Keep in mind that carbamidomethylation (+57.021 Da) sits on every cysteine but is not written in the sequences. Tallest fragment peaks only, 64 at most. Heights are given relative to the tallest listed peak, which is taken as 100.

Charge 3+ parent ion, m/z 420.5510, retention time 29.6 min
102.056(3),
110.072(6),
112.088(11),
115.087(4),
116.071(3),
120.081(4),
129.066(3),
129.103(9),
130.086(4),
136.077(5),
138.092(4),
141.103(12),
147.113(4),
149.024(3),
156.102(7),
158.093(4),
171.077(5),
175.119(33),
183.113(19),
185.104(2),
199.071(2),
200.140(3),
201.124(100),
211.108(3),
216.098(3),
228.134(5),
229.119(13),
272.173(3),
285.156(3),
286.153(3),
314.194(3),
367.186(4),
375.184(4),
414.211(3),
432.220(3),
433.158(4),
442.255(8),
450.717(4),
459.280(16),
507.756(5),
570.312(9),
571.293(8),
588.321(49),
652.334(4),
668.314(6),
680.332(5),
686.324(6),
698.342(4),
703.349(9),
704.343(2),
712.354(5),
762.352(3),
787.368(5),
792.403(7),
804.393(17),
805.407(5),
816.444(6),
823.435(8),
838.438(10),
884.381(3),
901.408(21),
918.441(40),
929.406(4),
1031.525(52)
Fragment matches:
- y1, 175.119
- y4, 459.280
- y5, 588.321
- y6, 703.349
- y7, 804.393
- y8, 918.441
- y9, 1031.525
- b2, 229.119
- y1-17, 158.093
- y2-17, 314.194
- y4-17, 442.255
- y5-18, 570.312
- y5-17, 571.293
- y5-17^2+, 286.153
- y6-17, 686.324
- y7-17, 787.368
- y8-17, 901.408
- y8-18^2+, 450.717
- y9-17^2+, 507.756
- b2-18, 211.108
- a2, 201.124
- internal-GA, 129.066
- internal-LN-28, 200.140
- internal-NT, 216.098
- internal-LN, 228.134
- internal-EGAR, 414.211
- E immonium, 102.056
- R-17 immonium, 112.088
Best candidate: DLLNTDEGARR (prob. 0.99)
Bonds covered: 7 of 10
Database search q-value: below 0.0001
Source protein: Aminopeptidase (FUT82_05880, A0A0B7GV72)
Residues: 301-311
Stretches of unproven order: D1-L2, G8-R10

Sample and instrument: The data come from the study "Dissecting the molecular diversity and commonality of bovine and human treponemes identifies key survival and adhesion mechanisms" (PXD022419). Sample details: material: cell pellet. Digestion enzyme: trypsin. Instrument: Q Exactive.